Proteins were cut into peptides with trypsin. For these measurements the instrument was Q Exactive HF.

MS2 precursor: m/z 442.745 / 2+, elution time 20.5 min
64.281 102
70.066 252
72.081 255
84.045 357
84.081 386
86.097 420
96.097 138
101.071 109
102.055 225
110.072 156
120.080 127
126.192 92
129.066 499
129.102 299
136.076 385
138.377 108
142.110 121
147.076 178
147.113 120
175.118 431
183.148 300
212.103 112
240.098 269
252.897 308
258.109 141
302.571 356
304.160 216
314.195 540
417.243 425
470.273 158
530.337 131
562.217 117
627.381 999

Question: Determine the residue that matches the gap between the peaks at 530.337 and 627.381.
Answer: The separation is 97.044, consistent with proline (P) at residue mass 97.053.

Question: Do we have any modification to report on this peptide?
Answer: Modifications to report: none.

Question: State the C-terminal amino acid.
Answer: It is arginine (R).

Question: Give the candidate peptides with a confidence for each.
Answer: EQPILER
Confidence in the match: 99%

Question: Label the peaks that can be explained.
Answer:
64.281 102 unknown
70.066 252 immonium P
72.081 255 unknown
84.045 357 immonium E-H2O
84.081 386 unknown
86.097 420 immonium L/I
96.097 138 unknown
101.071 109 immonium Q
102.055 225 a1
110.072 156 unknown
120.080 127 unknown
126.192 92 unknown
129.066 499 unknown
129.102 299 unknown
136.076 385 unknown
138.377 108 unknown
142.110 121 unknown
147.076 178 unknown
147.113 120 unknown
175.118 431 y1
183.148 300 unknown
212.103 112 unknown
240.098 269 b2-H2O
252.897 308 unknown
258.109 141 b2
302.571 356 unknown
304.160 216 y2
314.195 540 y5 2+
417.243 425 y3
470.273 158 unknown
530.337 131 y4
562.217 117 unknown
627.381 999 y5

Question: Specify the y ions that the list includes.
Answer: y1, y2, y3, y4 and y5.

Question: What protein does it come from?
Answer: Uncharacterized protein (ASPBRDRAFT_180929, A0A1L9UGB3), residues 14 to 20.

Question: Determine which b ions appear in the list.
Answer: b2.

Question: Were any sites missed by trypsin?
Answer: There are none.